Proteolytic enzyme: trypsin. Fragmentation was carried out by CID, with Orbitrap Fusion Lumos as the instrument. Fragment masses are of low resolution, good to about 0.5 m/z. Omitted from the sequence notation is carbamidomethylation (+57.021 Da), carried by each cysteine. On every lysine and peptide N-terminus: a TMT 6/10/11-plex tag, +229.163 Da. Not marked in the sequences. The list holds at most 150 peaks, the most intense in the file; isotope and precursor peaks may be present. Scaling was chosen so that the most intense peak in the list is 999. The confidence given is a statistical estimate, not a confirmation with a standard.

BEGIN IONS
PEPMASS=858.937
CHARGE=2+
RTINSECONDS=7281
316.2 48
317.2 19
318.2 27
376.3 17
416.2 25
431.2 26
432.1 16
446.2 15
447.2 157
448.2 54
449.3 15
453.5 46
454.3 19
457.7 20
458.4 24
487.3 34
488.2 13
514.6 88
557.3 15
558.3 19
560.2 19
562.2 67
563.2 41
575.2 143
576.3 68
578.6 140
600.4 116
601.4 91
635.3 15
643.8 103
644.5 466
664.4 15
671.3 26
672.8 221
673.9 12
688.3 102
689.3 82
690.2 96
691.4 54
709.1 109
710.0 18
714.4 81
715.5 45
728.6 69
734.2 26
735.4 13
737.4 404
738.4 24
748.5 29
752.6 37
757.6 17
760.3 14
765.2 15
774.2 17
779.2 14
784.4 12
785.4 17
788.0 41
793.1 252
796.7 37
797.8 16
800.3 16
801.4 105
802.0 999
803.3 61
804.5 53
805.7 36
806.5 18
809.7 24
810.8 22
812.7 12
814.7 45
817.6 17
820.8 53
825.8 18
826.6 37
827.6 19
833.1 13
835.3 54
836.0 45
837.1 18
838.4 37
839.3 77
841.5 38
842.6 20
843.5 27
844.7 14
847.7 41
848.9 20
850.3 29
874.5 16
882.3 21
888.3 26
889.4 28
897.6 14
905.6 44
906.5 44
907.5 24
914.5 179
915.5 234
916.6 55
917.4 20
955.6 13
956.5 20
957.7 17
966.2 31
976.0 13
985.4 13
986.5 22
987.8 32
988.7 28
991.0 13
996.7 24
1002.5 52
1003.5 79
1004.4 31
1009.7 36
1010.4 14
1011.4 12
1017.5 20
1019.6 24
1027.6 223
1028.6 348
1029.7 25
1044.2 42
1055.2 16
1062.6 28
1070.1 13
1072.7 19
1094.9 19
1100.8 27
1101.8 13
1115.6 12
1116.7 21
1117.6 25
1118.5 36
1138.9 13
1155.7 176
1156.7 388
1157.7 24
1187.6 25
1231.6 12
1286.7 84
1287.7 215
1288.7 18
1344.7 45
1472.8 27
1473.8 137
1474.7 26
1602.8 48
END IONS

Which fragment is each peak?
b8 (1027.6) | b7 (914.5) | b9 (1155.7) | b4 (600.4) | b6 (801.4) | y6 (690.2) | b10 (1286.7) | b5 (714.4) | y9 (1003.5) | y5 (562.2) | y7 (803.3) | y6 isotope (691.4) | b5 isotope (715.5) | b8-H2O (1009.7) | b3 (487.3) | y9 isotope (1004.4) | b12 (1472.8) | y4 (431.2) | y10 (1117.6) | b2 (416.2) | y9-NH3 (986.5) | b3 isotope (488.2)

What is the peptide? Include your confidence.
DAAINSLLQMGEEP
ID confidence: 0.99

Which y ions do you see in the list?
y4, y5, y6, y7, y9 and y10.

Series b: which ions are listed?
b2, b3, b4, b5, b6, b7, b8, b9, b10 and b12.